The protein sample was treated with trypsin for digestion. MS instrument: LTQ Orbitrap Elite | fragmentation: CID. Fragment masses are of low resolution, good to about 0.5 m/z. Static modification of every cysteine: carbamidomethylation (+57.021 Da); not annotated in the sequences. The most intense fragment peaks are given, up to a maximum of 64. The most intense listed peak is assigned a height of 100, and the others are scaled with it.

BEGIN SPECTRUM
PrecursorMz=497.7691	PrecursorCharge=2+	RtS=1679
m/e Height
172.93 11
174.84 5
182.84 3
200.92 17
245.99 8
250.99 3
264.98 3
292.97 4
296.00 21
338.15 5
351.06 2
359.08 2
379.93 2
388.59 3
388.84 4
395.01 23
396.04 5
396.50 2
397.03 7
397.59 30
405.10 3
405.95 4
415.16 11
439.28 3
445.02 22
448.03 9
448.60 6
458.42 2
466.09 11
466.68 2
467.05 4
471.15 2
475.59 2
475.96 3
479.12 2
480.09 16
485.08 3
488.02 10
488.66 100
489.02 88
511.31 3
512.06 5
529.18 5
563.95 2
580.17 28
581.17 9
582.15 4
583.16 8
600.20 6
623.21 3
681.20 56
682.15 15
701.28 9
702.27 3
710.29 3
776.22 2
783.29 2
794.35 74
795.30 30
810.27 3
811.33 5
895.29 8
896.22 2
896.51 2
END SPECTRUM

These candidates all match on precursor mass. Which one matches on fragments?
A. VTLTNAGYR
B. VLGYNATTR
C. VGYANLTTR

A = VTLTNAGYR. Series b and y, matched ions: 14 for A, 3 for B and 5 for C.

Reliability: 99%
Peak identities:
m/z 338.15: y2
m/z 395.01: y3
m/z 466.09: y4
m/z 580.17: y5
m/z 681.20: y6
m/z 794.35: y7
m/z 397.59: y7++
m/z 895.29: y8
m/z 200.92: b2
m/z 415.16: b4
m/z 529.18: b5
m/z 600.20: b6
m/z 776.22: y7-H2O
m/z 296.00: b3-H2O
m/z 397.03: b4-H2O
m/z 512.06: b5-NH3
m/z 583.16: b6-NH3
m/z 172.93: a2
m/z 448.03: y8++ or y4-H2O
m/z 488.66: prec-H2O++
m/z 396.04: y3 M+1
m/z 581.17: y5 M+1
m/z 682.15: y6 M+1
m/z 795.30: y7 M+1
m/z 896.22: y8 M+1